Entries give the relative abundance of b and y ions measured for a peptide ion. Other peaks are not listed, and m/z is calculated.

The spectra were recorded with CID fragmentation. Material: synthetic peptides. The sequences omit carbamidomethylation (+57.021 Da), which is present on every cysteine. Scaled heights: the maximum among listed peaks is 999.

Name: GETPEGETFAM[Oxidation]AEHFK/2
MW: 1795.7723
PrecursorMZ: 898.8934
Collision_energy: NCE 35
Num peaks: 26
294.181 20 y2
431.240 60 y3
514.214 20 b5
560.283 30 y4
631.320 60 y5
642.290 40 y11++
700.278 30 b7
706.811 20 y12++
755.338 999 y13++
778.355 70 y6
801.326 20 b8
805.861 370 y14++
825.841 20 b15++
849.392 130 y7
948.395 20 b9
996.461 90 y8
1019.432 20 b10
1097.508 160 y9
1166.467 20 b11
1226.551 30 y10
1237.504 10 b12
1283.573 100 y11
1366.547 20 b13
1412.615 20 y12
1503.606 20 b14
1509.668 50 y13

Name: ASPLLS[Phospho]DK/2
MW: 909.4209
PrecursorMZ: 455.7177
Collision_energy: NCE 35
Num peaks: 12
147.113 20 y1
159.076 60 b2
262.140 10 y2
328.157 240 y5++
369.213 40 b4
376.683 999 y6++
420.199 20 y7++
429.138 60 y3
482.297 40 b5
542.222 20 y4
655.306 30 y5
752.359 250 y6

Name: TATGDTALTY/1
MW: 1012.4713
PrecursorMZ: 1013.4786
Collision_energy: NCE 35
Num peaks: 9
446.188 143 b5
547.236 111 b6
568.298 48 y5
618.273 270 b7
683.325 95 y6
731.357 951 b8
740.346 63 y7
832.405 999 b9
841.394 254 y8

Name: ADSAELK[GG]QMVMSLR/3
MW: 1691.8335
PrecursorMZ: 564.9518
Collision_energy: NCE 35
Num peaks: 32
175.119 20 y1
187.071 50 b2
253.641 10 y4++
274.103 20 b3
288.203 60 y2
303.176 80 y5++
345.140 10 b4
368.696 90 y6++
375.235 220 y3
415.206 50 b7++
432.725 170 y7++
474.183 110 b5
479.235 120 b8++
506.276 999 y4
544.756 320 b9++
553.794 290 y8++
587.267 220 b6
594.290 320 b10++
605.344 539 y5
610.336 220 y9++
659.810 60 b11++
674.857 210 y10++
703.326 50 b12++
710.376 150 y11++
736.384 240 y6
753.892 669 y12++
759.868 30 b13++
811.405 80 y13++
829.405 110 b7
864.443 40 y7
957.464 60 b8
1088.504 30 b9

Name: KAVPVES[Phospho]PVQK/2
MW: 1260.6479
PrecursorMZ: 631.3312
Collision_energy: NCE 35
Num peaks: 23
200.139 20 b2
275.171 40 y2
299.208 380 b3
374.240 10 y3
396.261 20 b4
433.705 20 y7++
444.715 20 b8++
471.293 440 y4
482.231 130 y8++
495.329 80 b5
531.765 150 y9++
558.278 20 b10++
567.284 20 y10++
624.372 100 b6
638.291 20 y5
767.333 20 y6
791.370 50 b7
866.402 140 y7
963.455 999 y8
987.491 70 b9
1062.523 70 y9
1115.550 70 b10
1133.560 100 y10

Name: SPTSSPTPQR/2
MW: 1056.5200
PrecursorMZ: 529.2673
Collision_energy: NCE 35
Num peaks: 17
175.119 20 y1
185.092 30 b2
286.140 50 b3
299.669 40 y5++
343.185 40 y6++
373.172 60 b4
400.230 170 y3
437.225 50 y8++
460.204 250 b5
485.751 130 y9++
501.278 50 y4
598.331 999 y5
658.304 60 b7
685.363 310 y6
772.395 250 y7
873.442 130 y8
883.416 30 b9

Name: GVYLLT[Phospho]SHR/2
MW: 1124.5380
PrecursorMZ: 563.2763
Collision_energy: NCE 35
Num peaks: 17
175.119 50 y1
312.178 100 y2
320.160 490 b3
347.158 10 y5++
399.210 440 y3
403.700 90 y6++
433.245 330 b4
476.220 40 b8++
485.231 999 y7++
534.766 40 y8++
546.329 250 b5
580.224 220 y4
693.308 400 y5
727.343 10 b6
806.392 260 y6
951.434 60 b8
969.455 120 y7

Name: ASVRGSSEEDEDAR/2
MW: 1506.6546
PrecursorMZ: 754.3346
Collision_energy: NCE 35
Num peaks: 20
246.156 400 y2
361.183 30 y3
414.246 30 b4
471.267 10 b5
490.226 190 y4
605.253 70 y5
631.760 10 b12++
645.331 10 b7
675.300 10 y12++
734.295 70 y6
774.374 70 b8
863.338 10 y7
903.417 90 b9
950.370 30 y8
1018.444 410 b10
1037.402 30 y9
1094.423 120 y10
1147.486 60 b11
1262.513 999 b12
1333.550 30 b13

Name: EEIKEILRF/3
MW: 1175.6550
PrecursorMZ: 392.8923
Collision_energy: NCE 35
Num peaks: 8
166.086 20 y1
218.139 50 y3++
274.681 40 y4++
322.187 90 y2
403.250 260 y6++
435.271 999 y3
459.792 60 y7++
548.355 50 y4

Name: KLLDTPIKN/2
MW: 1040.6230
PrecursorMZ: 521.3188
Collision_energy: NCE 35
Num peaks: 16
242.186 70 b2
261.156 190 y2
355.270 80 b3
374.240 40 y3
455.292 110 b8++
457.271 20 y8++
470.297 410 b4
471.293 240 y4
571.345 140 b5
572.340 470 y5
668.398 50 b6
687.367 140 y6
781.482 999 b7
800.451 300 y7
909.577 280 b8
913.535 310 y8